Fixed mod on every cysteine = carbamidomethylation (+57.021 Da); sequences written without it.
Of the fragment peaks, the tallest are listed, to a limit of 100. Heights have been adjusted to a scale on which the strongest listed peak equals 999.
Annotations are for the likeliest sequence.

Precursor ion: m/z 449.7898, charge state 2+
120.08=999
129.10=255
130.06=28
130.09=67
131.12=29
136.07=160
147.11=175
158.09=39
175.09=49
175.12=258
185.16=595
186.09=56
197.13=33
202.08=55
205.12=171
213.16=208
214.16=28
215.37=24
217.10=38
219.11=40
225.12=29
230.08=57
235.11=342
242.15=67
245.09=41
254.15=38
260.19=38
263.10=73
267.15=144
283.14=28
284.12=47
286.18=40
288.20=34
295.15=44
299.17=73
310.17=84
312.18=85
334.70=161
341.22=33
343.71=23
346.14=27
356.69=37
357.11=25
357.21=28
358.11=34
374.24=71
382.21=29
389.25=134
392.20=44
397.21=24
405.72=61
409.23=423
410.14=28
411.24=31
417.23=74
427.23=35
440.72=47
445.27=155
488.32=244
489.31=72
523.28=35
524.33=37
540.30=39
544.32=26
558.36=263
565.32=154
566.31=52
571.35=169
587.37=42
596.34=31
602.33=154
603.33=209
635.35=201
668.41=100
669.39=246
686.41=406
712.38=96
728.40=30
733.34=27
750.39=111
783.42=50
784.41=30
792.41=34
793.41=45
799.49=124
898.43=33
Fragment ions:
- 147.11: y1
- 260.19: y2
- 374.24: y3
- 445.27: y4
- 558.36: y5
- 686.41: y6
- 343.71: y6^2
- 799.49: y7
- 213.16: b2
- 341.22: b3
- 129.10: y1-H2O
- 130.09: y1-NH3
- 357.21: y3-NH3
- 669.39: y6-NH3
- 185.16: a2
- 299.17: LAN internal
Assignment: VLQLANIK [almost certain]
Modified residues: none
Theoretical neutral mass: 897.5648 Da
Matched intensity: 30%
Cleavages seen: 7 of 7
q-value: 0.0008
Protein match: HEAT repeat-containing protein 1 homolog (toe-1, Q23495)

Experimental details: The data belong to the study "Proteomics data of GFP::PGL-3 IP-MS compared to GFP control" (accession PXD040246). The sample under study is from Caenorhabditis elegans. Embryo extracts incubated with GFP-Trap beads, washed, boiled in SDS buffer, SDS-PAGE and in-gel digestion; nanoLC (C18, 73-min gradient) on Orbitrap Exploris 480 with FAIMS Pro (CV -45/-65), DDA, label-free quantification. Conditions of this sample: material: embryos; treatment: heat stress (26 °C); extract: GFP-Trap immunoprecipitation. The digest was prepared with trypsin. The spectra come from Orbitrap Exploris 480, and fragmentation was by HCD.